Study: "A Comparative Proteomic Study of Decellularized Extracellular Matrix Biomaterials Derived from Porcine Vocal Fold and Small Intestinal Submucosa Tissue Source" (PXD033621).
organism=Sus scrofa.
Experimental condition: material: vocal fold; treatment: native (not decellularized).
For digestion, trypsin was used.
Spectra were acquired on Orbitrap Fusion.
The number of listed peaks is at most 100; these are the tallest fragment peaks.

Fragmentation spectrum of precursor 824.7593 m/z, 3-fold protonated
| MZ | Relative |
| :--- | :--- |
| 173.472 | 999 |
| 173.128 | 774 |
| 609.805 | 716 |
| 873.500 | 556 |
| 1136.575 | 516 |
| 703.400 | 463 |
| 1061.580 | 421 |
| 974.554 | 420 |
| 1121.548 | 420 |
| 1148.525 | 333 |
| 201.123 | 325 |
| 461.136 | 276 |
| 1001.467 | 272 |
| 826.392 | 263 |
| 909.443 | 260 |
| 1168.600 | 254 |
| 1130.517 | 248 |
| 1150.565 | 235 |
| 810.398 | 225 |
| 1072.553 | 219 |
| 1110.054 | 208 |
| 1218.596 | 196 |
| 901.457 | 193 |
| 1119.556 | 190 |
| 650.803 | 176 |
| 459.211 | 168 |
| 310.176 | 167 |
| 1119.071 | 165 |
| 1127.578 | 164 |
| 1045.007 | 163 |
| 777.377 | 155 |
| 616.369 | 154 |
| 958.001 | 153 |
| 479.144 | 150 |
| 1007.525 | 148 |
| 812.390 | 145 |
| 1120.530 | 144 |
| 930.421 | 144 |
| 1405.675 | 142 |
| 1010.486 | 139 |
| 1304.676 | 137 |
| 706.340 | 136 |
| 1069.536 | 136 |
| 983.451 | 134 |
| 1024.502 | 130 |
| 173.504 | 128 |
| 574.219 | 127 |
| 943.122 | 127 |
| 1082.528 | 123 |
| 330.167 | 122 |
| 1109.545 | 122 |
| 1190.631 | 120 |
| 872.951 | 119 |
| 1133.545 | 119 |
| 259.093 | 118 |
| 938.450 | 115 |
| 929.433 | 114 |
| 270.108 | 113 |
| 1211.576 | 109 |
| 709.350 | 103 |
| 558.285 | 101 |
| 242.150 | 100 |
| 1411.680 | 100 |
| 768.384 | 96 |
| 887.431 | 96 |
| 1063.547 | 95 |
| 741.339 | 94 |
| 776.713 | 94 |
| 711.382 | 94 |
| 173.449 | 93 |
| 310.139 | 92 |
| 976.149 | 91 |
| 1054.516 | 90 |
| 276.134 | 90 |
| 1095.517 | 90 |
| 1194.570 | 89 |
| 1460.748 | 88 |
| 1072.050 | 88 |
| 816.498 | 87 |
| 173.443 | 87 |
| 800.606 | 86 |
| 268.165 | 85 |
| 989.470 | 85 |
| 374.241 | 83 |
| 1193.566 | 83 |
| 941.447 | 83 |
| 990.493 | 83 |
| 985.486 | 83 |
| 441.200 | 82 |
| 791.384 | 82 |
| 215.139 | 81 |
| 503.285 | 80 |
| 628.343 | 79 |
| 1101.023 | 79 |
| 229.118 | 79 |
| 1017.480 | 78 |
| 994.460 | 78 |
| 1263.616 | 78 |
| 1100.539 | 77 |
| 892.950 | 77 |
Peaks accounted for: 374.24 [y3], 503.29 [y4], 616.37 [y5], 703.40 [y6], 816.50 [y7], 873.50 [y8], 974.55 [y9], 1061.58 [y10], 1190.63 [y11], 1304.68 [y12], 1460.75 [y14], 872.95 [y16(2+)], 901.46 [y17(2+)], 958.00 [y18(2+)], 1007.53 [y19(2+)], 1072.05 [y20(2+)], 1136.58 [y21(2+)], 201.12 [b2], 330.17 [b3], 459.21 [b4], 558.29 [b5], 1069.54 [b10], 1168.60 [b11], 1411.68 [b13], 706.34 [b13(2+)], 985.49 [b19(2+)], 892.95 [y17-NH3(2+)], 1063.55 [y20-NH3(2+)], 1127.58 [y21-H2O(2+)], 441.20 [b4-H2O], 741.34 [b14-NH3(2+)], 791.38 [b15-H2O(2+)], 173.13 [a2], 1072.55 [y20(2+) 13C]
Proposed peptide: TVEEVLGHFGVNESTGLSLEQVK
Conf.: almost certain
Mods: none | Molecular formula: C108H174N28O38 | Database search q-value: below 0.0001 | Order not fixed by the main ion series: T1-V2, H8-F9, Q21-K23